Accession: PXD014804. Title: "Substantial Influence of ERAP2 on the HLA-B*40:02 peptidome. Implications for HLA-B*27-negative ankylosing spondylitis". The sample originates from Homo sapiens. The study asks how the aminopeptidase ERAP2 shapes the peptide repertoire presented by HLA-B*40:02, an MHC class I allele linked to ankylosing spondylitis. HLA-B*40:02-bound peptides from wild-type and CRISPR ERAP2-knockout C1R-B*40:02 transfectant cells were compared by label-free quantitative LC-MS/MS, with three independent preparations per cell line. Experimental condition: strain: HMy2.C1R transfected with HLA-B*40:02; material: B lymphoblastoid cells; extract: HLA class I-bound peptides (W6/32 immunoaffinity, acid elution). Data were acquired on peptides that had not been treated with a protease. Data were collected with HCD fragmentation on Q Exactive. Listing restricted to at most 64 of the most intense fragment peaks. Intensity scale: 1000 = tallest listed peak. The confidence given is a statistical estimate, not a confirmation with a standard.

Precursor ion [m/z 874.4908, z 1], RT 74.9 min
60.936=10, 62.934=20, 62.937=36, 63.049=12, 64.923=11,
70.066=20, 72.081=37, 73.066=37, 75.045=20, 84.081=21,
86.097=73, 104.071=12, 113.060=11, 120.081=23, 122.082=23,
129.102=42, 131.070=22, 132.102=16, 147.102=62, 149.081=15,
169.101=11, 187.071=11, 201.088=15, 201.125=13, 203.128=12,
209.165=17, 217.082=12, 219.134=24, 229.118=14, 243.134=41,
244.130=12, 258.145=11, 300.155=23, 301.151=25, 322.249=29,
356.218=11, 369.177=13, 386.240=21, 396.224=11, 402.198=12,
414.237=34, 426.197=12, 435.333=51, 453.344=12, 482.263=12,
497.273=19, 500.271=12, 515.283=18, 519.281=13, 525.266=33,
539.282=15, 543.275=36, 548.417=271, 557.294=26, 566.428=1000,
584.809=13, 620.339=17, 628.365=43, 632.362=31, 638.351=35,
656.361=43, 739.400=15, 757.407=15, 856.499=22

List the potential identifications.
LELGSGVTV
Match confidence: 0.98

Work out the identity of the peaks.
y2+ (219.134); y6+ (519.281); y7+ (632.362); b2+ (243.134); b3+ (356.218); b5+ (500.271); b6+ (557.294); b7+ (656.361); b8+ (757.407); y2-H2O+ (201.125); b5-H2O+ (482.263); b6-H2O+ (539.282); b7-H2O+ (638.351); b8-H2O+ (739.400); a7+ (628.365); V immonium (72.081); L/I immonium (86.097)

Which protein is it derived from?
DENN domain-containing protein 1C (DENND1C, Q8IV53), residues 147 to 155.